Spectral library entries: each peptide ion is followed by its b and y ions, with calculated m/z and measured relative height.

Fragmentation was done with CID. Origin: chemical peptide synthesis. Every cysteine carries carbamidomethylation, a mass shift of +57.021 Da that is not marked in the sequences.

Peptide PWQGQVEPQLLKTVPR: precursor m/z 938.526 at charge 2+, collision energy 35
272.172 4 y2
284.139 3 b2
371.240 3 y3
412.198 13 b3
469.219 3 b4
472.288 11 y4
526.335 3 y9^2
597.278 9 b5
600.383 19 y5
640.390 3 y11^2
696.346 13 b6
713.467 12 y6
732.930 6 y13^2
753.409 1 b13^2
796.960 23 y14^2
802.943 2 b14^2
825.389 29 b7
826.551 10 y7
851.470 2 b15^2
889.999 17 y15^2
922.442 3 b8
954.609 1 y8
1050.500 3 b9
1051.662 100 y9
1163.584 7 b10
1180.705 52 y10
1276.668 7 b11
1279.773 24 y11
1404.763 4 b12
1407.832 5 y12
1464.853 21 y13
1505.811 3 b13
1592.912 7 y14
1604.880 10 b14
1701.932 1 b15
1778.991 1 y15

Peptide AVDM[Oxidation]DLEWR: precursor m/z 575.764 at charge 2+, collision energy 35
171.113 5 b2
175.119 5 y1
286.140 5 b3
302.166 1 y4^2
361.198 47 y2
433.175 7 b4
433.197 7 y6^2
490.241 100 y3
490.711 100 y7^2
540.245 14 y8^2
548.202 14 b5
603.325 11 y4
661.286 15 b6
718.352 21 y5
790.329 24 b7
865.387 12 y6
976.408 10 b8
980.414 75 y7

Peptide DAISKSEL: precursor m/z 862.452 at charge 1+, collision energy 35
300.155 11 b3
348.177 1 y3
387.187 30 b4
476.271 23 y4
515.282 26 b5
563.304 78 y5
602.314 61 b6
676.388 21 y6
731.357 100 b7
747.425 50 y7

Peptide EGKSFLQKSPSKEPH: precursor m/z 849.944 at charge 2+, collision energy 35
253.130 17 y2
315.166 1 b3
382.172 5 y3
402.198 1 b4
503.272 1 b9^2
510.267 5 y4
549.267 3 b5
575.814 1 y10^2
595.314 1 b11^2
597.299 4 y5
649.349 1 y11^2
659.362 3 b12^2
662.351 11 b6
692.865 13 y12^2
694.352 43 y6
723.883 9 b13^2
756.912 8 y13^2
772.409 52 b14^2
781.384 100 y7
785.423 27 y14^2
790.409 11 b7
909.479 27 y8
918.504 29 b8
1005.536 15 b9
1037.537 11 y9
1102.589 1 b10
1150.621 13 y10
1189.621 4 b11
1297.690 8 y11
1317.716 20 b12
1384.722 6 y12
1446.759 61 b13
1543.812 2 b14

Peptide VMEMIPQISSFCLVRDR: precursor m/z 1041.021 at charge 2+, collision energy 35
360.159 17 b3
446.247 2 y3
491.199 13 b4
545.315 10 y4
570.285 5 y9^2
604.283 4 b5
626.827 2 y10^2
658.399 10 y5
690.856 3 y11^2
701.336 2 b6
739.383 62 y12^2
795.925 17 y13^2
818.430 4 y6
829.395 4 b7
861.445 100 y14^2
925.966 11 y15^2
942.479 3 b8
965.499 9 y7
991.486 10 y16^2
1029.511 2 b9
1052.531 1 y8
1116.543 1 b10
1139.563 3 y9
1252.647 1 y10
1263.611 3 b11
1380.705 2 y11
1423.642 3 b12
1477.758 27 y12
1590.842 1 y13
1635.794 1 b14
1721.883 1 y14
1791.895 7 b15
1906.922 53 b16

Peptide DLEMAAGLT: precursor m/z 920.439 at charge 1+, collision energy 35
358.161 1 b3
361.208 1 y4
432.245 1 y5
489.201 1 b4
560.238 4 b5
563.286 1 y6
631.276 9 b6
688.297 14 b7
692.328 1 y7
801.381 100 b8
805.412 1 y8

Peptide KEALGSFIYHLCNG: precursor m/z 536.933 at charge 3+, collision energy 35
165.095 1 b3^2
190.082 4 y2
250.147 1 b5^2
258.145 1 b2
293.663 1 b6^2
329.182 1 b3
350.113 3 y3
367.198 3 b7^2
382.163 1 y6^2
423.740 20 b8^2
438.705 4 y7^2
442.266 2 b4
463.197 3 y4
499.287 11 b5
505.271 6 b9^2
512.239 16 y8^2
573.801 8 b10^2
584.266 1 y10^2
586.320 5 b6
600.256 1 y5
630.343 17 b11^2
640.808 1 y11^2
676.327 1 y12^2
710.358 100 b12^2
733.388 21 b7
740.848 2 y13^2
763.319 7 y6
767.380 21 b13^2
846.472 3 b8
876.403 1 y7
1009.535 1 b9
1023.472 1 y8
1146.594 1 b10
1259.678 1 b11
1280.609 1 y11

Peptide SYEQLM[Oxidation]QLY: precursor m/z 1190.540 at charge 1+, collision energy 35
380.145 1 b3
423.224 1 y3
508.204 1 b4
570.259 6 y4
621.288 4 b5
683.343 3 y5
768.323 10 b6
811.402 4 y6
896.382 18 b7
940.444 3 y7
1009.466 100 b8
1103.508 1 y8

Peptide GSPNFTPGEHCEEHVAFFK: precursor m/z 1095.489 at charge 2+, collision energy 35
356.156 2 b4
441.250 8 y3
503.225 2 b5
512.287 20 y4
512.728 20 b10^2
583.769 1 y9^2
592.743 1 b11^2
604.273 6 b6
611.355 9 y5
652.298 4 y10^2
657.264 4 b12^2
701.325 4 b7
716.819 3 y11^2
745.330 4 y12^2
748.414 19 y6
758.347 1 b8
790.315 4 b14^2
793.856 24 y13^2
844.380 27 y14^2
877.457 14 y7
887.389 2 b9
948.902 18 b17^2
974.936 5 y16^2
1006.499 24 y8
1022.436 31 b18^2
1023.462 77 y17^2
1024.448 18 b10
1066.978 14 y18^2
1166.530 10 y9
1303.589 29 y10
1313.521 8 b12
1432.631 9 y11
1442.564 11 b13
1489.653 6 y12
1579.623 5 b14
1586.706 100 y13
1678.691 12 b15
1687.753 13 y14
1749.729 6 b16
1834.822 2 y15
1896.797 2 b17
1948.865 1 y16

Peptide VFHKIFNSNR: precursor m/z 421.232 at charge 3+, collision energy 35
175.119 1 y1
188.601 1 y3^2
245.622 1 y4^2
247.144 7 b2
256.653 1 b4^2
289.162 1 y2
313.195 1 b5^2
319.156 1 y5^2
375.698 3 y6^2
376.194 3 y3
384.203 3 b3
386.729 2 b6^2
439.746 6 y7^2
443.750 1 b7^2
487.266 1 b8^2
490.237 3 y4
508.275 100 y8^2
512.298 1 b4
544.288 1 b9^2
581.809 27 y9^2
625.382 1 b5
637.305 3 y5
750.389 4 y6
772.450 1 b6
878.484 1 y7
886.493 1 b7